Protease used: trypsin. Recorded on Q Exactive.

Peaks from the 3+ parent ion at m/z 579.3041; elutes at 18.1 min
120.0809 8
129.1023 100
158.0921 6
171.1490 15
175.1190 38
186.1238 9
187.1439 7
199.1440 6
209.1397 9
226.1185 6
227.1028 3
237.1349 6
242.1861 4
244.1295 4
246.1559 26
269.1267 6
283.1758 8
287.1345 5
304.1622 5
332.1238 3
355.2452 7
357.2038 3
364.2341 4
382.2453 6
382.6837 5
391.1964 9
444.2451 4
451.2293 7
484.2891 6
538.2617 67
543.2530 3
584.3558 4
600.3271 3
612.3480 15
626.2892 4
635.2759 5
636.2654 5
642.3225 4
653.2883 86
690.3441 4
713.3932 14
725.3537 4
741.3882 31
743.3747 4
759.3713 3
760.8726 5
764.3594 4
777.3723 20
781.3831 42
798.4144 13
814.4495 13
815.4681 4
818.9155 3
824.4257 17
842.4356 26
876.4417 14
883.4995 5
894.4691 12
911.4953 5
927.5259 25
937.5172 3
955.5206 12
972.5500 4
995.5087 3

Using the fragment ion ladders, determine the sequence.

Since the precursor at m/z 579.3041 has charge 3+, its neutral mass is 1734.890 Da.

y-ion series, C-terminus onward, starting at 19.018 (water plus a proton):
y1 175.1190: +156.1012 = R
y2 304.1622: +129.0432 = E
y3 451.2293: +147.0671 = F
y4 538.2617: +87.0324 = S
y5 653.2883: +115.0266 = D
y6 781.3831: +128.0948 = K
y7 894.4691: +113.0860 = L/I
y8 995.5087: +101.0396 = T
The last y ion falls 740.39 short of MH+, which corresponds to a gap (residues unknown)

b series, read from the N-terminus, starting from a proton (1.007):
b2 199.1440: +198.1367 = possibly V + V
b3 355.2452: +156.1012 = R
b4 484.2891: +129.0439 = E
b5 612.3480: +128.0589 = Q
b6 741.3882: +129.0402 = E
b7 842.4356: +101.0474 = T
b8 955.5206: +113.0850 = L/I

Reading, N- to C-terminus: [198.1367]REQETLKDSFER (unresolved stretches are given as masses). I and L are not distinguished.

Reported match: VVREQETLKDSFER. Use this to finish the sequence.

VV accounts for the 198.1367 gap (calc. 198.137).
Peptide mass: 1734.890 Da (calculated).

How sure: 99%
Peak identities: 175.1190: y1; 304.1622: y2; 451.2293: y3; 226.1185: y3++; 538.2617: y4; 653.2883: y5; 781.3831: y6; 391.1964: y6++; 894.4691: y7; 995.5087: y8; 818.9155: y13++; 199.1440: b2; 355.2452: b3; 484.2891: b4; 612.3480: b5; 741.3882: b6; 842.4356: b7; 955.5206: b8; 158.0921: y1-NH3; 287.1345: y2-NH3; 635.2759: y5-H2O; 636.2654: y5-NH3; 764.3594: y6-NH3; 382.6837: y6-NH3++; 760.8726: y12-NH3++; 824.4257: b7-H2O; 937.5172: b8-H2O; 171.1490: a2; 713.3932: a6; 927.5259: a8; 242.1861: int. LK; 244.1295: int. KD; 444.2451: int. LKDS; 543.2530: int. REQE; 120.0809: F immonium